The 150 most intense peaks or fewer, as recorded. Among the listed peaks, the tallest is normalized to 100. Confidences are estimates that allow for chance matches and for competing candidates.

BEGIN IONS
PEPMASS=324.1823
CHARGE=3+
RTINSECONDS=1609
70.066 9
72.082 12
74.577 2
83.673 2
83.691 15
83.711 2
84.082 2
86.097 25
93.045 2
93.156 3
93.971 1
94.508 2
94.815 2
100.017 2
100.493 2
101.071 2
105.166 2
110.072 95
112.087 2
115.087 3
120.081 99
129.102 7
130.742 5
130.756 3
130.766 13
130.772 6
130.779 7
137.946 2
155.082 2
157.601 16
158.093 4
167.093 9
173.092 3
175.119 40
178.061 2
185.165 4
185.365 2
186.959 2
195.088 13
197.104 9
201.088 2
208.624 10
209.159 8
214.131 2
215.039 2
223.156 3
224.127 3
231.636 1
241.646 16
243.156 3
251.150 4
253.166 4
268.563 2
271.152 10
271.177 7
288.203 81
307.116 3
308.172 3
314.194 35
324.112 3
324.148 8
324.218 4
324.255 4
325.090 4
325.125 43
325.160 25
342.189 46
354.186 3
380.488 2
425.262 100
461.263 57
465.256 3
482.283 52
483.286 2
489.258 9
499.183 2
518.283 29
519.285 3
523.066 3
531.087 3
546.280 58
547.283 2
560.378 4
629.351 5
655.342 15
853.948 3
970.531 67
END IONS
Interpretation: GRGAFGHLR, very high, 99%
Chemical formula: C42H67N17O10
Calculated mass: 969.5257 Da
Mass error: -0.6 ppm
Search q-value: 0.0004
From protein: Leucine-rich repeat-containing protein 41 (LRRC41, Q15345)
Position in protein: 760-768
Taxon: Homo sapiens
Neutral mass: 969.525 Da
Fragment matches: 175.119: y1 | 288.203: y2 | 425.262: y3 | 482.283: y4 | 241.646: y4 2+ | 629.351: y5 | 214.131: b2 | 271.152: b3 | 342.189: b4 | 489.258: b5 | 546.280: b6 | 158.093: y1-NH3 | 271.177: y2-NH3 | 465.256: y4-NH3 | 197.104: b2-NH3 | 243.156: a3 | 314.194: a4 | 461.263: a5 | 518.283: a6 | 970.531: precursor | 167.093: int(GH-CO) | 195.088: int(GH) | 223.156: int(HL-CO) | 251.150: int(HL) | 308.172: int(GHL) | 86.097: immonium L/I | 110.072: immonium H | 112.087: immonium R-NH3 | 120.081: immonium F | 483.286: y4 isotope | 519.285: a6 isotope | 547.283: b6 isotope

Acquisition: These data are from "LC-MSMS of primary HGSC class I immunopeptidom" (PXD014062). Species: Homo sapiens. Experimental condition: material: ovarian tumor tissue; clinical group: high-grade serous ovarian carcinoma; extract: MHC class I immunoprecipitated peptides (W6/32). No enzymatic digestion preceded the measurement of these peptides. Analysis was carried out on Q Exactive HF.